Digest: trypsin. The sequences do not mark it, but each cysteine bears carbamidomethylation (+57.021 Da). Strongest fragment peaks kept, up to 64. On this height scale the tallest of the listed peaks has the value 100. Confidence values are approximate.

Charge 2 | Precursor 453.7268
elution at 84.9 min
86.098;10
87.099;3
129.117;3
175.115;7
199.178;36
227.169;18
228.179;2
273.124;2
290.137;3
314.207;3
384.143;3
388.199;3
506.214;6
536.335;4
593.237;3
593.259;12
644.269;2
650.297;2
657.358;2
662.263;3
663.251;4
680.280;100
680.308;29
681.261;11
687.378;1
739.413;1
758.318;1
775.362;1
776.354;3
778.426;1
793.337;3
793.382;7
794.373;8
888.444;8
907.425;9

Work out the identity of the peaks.
506.214 = y4, 593.259 = y5, 680.280 = y6, 793.382 = y7, 314.207 = b3, 273.124 = y2-17, 662.263 = y6-18, 663.251 = y6-17, 775.362 = y7-18, 776.354 = y7-17, 199.178 = a2, 86.098 = imm L/I

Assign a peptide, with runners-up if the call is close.
LLSSSEDR
Certainty: 99%

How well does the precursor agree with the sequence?
Calc. m/z 453.7300, error -7.0 ppm.

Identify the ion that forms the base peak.
The ion y6 accounts for m/z 680.280: the last 6 residues (SSSEDR), charge 1+.

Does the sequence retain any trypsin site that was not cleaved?
None were missed.